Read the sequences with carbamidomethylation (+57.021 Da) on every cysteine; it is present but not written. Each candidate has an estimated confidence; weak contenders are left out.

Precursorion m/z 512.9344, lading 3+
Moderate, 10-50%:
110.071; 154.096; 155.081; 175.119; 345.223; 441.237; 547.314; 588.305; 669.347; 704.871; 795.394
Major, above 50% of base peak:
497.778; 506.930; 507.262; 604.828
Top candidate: QAEDVIRHGADAVR
Reliability: firm
Modifications: none; Error: +0.6 ppm; Backbone bonds with an ion: 9 of 13; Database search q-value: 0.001; Source protein: Dermokine (DMKN, Q6E0U4); Location: 116-129
Peak assignments:
175.119 → y1
345.223 → y3
588.305 → y6
441.237 → y8^2+
497.778 → y9^2+
547.314 → y10^2+
604.828 → y11^2+
669.347 → y12^2+
704.871 → y13^2+
795.394 → b7-17
506.930 → parent-18^3+
507.262 → parent-17^3+
110.071 → H immonium

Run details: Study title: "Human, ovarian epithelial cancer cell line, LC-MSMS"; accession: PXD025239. Sample from Homo sapiens. The sample: strain: HeyA8; material: cells; genotype: ECM1 shRNA + HA-ECM1a wild type overexpression; extract: anti-HA co-IP, total cell lysate. The protein sample was treated with trypsin for digestion. Note that the data were acquired on Q Exactive with HCD fragmentation.